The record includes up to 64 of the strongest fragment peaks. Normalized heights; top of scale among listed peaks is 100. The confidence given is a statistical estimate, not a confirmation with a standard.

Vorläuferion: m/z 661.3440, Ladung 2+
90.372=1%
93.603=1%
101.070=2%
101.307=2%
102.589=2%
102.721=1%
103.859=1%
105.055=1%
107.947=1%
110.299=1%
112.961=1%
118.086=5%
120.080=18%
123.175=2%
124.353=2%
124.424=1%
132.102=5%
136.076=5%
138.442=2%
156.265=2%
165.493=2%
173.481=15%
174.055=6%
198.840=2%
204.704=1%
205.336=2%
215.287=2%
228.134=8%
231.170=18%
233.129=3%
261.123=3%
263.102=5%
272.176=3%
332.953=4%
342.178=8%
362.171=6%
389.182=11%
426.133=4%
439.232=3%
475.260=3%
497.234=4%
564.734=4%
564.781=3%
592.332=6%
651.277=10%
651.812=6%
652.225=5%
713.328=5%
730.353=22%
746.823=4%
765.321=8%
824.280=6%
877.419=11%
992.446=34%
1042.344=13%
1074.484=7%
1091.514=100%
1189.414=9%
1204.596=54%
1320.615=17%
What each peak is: y1 +V 118.086 | y2 +L 231.170 | y5 +FDV 592.332 | b2 +VQ 228.134 | b3 +N 342.178 | b4 +P 439.232 | b6 +YQ 730.353 | b7 +F 877.419 | b8 +D 992.446 | b9 +V 1091.514 | b10 +L 1204.596 | b6-NH3 713.328 | b9-NH3 1074.484 | PY-CO internal 233.129 | PY internal 261.123 | FD internal 263.102 | FDV internal 362.171 | PYQ internal 389.182 | PYQFD internal 651.277 | immonium Q 101.070 | immonium F 120.080 | immonium Y 136.076
Possible sequences:
- VQNPYQFDVLV, probability 0.99
Modifications: none
Monoisotopic mass: 1320.6714 Da
Precursor mass error: +1.5 ppm
Bond coverage: 8 of 10
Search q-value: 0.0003
From protein: Isocitrate dehydrogenase [NAD] subunit beta, mitochondrial (IDH3B, O43837)
Species: Homo sapiens
Neutral mass: 1320.673 Da

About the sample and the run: The sample under study is from Homo sapiens. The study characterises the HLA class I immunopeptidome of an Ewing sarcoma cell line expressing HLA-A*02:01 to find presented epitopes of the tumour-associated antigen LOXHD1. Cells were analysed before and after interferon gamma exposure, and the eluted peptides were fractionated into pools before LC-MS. No protease step here; the peptides were measured undigested. MS used: Orbitrap Fusion.